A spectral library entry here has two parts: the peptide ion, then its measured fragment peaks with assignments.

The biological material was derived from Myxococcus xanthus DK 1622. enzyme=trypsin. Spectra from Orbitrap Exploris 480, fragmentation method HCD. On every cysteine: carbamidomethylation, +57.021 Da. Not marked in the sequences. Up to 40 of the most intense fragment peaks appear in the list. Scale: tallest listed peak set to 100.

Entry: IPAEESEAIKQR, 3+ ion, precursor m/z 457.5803
327.208=3 358.208=6 413.261=3(y3-18) 419.886=62(y11^3+) 428.255=13
431.275=5(y3) 435.780=3 436.766=4 440.269=3 441.254=11
442.775=4 448.706=3 448.777=28 449.268=100 474.302=5
480.756=3(y8^2+) 512.329=3 536.274=5(y9-18^2+) 540.326=17 544.357=3(y4)
545.281=10(y9^2+) 545.775=4 580.799=23(y10^2+) 587.388=3 615.392=4(y5)
620.339=6 625.413=5 629.324=25(y11^2+) 635.356=3 636.366=3
653.409=16 656.372=4 701.428=3 712.449=6 740.442=23
758.452=25 831.463=4(y7) 855.501=18 960.501=4(y8) 1089.552=4(y9)
Match confidence: 99%

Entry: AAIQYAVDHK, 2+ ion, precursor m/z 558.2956
253.093=5(DH internal) 256.166=21(b3) 266.161=14(y2-18) 273.193=7 284.172=49(y2)
313.187=6(AIQ internal) 346.139=4 363.169=3(QYA internal) 381.189=5(y3-18) 384.224=8(b4)
399.199=19(y3) 405.213=3(IQY internal) 412.707=6 421.712=18(y7-18^2+) 422.206=26(y7-17^2+)
430.718=10(y7^2+) 434.206=3 458.743=4 469.741=8 480.255=3(y4-18)
487.259=27(y8^2+) 498.268=15(y4) 522.777=8(y9^2+) 547.291=5(b5) 549.790=6
551.297=6(y5-18) 569.305=40(y5) 586.259=6 604.275=4 656.351=6
714.350=13 732.368=100(y6) 817.421=4 825.391=6 842.416=15(y7-18)
843.402=45(y7-17) 860.427=58(y7) 932.470=7 966.507=4 973.512=18(y8)
Match confidence: 99%

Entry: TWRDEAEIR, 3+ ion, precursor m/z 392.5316
260.139=10(a2) 272.172=8 278.664=8 288.203=55(y2) 330.659=6
359.203=28 376.690=8 401.288=5 417.246=24(y3) 435.726=5(y7-18^2+)
436.222=6(y7-17^2+) 444.731=40(y7^2+) 449.742=8 456.260=6 460.756=8
474.752=12 488.282=17(y4) 506.285=5 506.783=6 516.316=7
520.750=6 528.765=10(y8-18^2+) 529.262=11(y8-17^2+) 531.254=5 537.770=100(y8^2+)
556.322=14 557.768=7 558.260=8 587.261=5(WRDE internal) 601.260=7
617.326=7(y5) 673.368=6 688.300=7(b5) 698.306=5 699.310=6
732.355=8(y6) 752.374=6 759.335=5(b6) 787.336=18 827.393=5
Match confidence: 99%